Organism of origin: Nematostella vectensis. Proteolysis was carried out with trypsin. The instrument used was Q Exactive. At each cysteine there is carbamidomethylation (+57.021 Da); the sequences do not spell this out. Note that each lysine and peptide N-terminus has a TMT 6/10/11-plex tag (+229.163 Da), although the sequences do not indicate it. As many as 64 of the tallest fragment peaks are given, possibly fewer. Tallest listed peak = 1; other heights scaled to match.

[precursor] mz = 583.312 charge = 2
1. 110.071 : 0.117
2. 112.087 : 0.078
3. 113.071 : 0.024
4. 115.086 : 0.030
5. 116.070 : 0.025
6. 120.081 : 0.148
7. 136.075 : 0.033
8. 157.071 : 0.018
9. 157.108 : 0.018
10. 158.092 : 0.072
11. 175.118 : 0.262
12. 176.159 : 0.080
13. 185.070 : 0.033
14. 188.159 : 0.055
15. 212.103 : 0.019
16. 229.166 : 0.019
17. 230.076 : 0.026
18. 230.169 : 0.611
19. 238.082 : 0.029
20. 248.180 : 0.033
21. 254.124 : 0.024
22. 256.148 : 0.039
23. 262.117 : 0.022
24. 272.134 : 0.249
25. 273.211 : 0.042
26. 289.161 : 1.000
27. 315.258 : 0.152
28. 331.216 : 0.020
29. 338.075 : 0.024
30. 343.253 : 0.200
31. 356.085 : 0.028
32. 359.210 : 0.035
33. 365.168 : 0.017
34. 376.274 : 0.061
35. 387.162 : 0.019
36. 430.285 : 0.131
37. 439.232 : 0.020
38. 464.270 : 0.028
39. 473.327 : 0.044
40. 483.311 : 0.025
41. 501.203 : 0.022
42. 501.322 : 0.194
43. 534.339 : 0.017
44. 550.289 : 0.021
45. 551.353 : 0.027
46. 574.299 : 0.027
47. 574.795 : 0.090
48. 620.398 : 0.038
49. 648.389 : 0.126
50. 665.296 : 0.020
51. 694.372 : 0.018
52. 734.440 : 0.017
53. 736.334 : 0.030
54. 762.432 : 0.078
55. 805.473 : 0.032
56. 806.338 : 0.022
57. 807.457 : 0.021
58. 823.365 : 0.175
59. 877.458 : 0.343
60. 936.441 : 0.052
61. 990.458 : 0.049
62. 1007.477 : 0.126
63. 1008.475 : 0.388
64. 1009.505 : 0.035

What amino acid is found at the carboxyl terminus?
Arginine (R)

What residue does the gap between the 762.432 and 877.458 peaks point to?
The gap equals 115.026 and corresponds to aspartate (D), which has a residue mass of 115.027.

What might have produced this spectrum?
1) ISAFNDNR (very strong)

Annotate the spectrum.
175.118 (y1), 289.161 (y2), 665.296 (y5), 736.334 (y6), 823.365 (y7), 343.253 (b1), 430.285 (b2), 501.322 (b3), 648.389 (b4), 762.432 (b5), 877.458 (b6), 157.108 (y1-H2O), 158.092 (y1-NH3), 272.134 (y2-NH3), 387.162 (y3-NH3), 501.203 (y4-NH3), 806.338 (y7-NH3), 483.311 (b3-H2O), 315.258 (a1), 473.327 (a3), 620.398 (a4), 734.440 (a5), 574.299 (prec-H2O++), 574.795 (prec-NH3++), 230.076 (internal ND), 262.117 (internal FN), 112.087 (imm. R-NH3), 120.081 (imm. F), 230.169 (whole tag)

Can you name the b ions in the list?
b1, b2, b3, b4, b5 and b6.

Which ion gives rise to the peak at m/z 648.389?
It is b4 at m/z 648.389: the first 4 residues (ISAF), charge 1+.

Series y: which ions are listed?
y1, y2, y5, y6 and y7.

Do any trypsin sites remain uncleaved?
Count: 0.